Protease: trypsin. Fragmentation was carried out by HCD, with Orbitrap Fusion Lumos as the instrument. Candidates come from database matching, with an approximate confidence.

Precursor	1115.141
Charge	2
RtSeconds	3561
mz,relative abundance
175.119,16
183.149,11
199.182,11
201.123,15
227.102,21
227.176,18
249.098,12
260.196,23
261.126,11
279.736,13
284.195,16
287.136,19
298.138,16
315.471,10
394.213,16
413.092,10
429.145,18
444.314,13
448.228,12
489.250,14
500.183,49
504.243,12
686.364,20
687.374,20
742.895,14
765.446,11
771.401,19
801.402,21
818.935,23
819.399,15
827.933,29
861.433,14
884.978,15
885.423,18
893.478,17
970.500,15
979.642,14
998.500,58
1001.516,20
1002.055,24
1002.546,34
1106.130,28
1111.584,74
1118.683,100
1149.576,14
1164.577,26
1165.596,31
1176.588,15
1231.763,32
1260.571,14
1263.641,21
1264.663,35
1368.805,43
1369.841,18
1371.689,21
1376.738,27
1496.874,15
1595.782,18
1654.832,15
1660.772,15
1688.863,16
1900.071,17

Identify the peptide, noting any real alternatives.
1. LIGYGSAAQHLPYLTSLLALK | 0.99

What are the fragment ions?
260.20 y2, 444.31 y4, 1118.68 y10, 1231.76 y11, 1368.81 y12, 1496.87 y13, 1002.06 y19^2, 227.18 b2, 284.20 b3, 861.43 b9, 998.50 b10, 1111.58 b11, 1371.69 b13, 686.36 b13^2, 742.90 b14^2, 893.48 b17^2, 1654.83 b16-18, 827.93 b16-18^2, 884.98 b17-17^2, 199.18 a2, 970.50 a10, 1106.13 precursor-18^2, 201.12 SL internal, 287.14 GSAA internal

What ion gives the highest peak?
What appears at m/z 1118.683 is y10, namely the last 10 residues (PYLTSLLALK), charge 1+.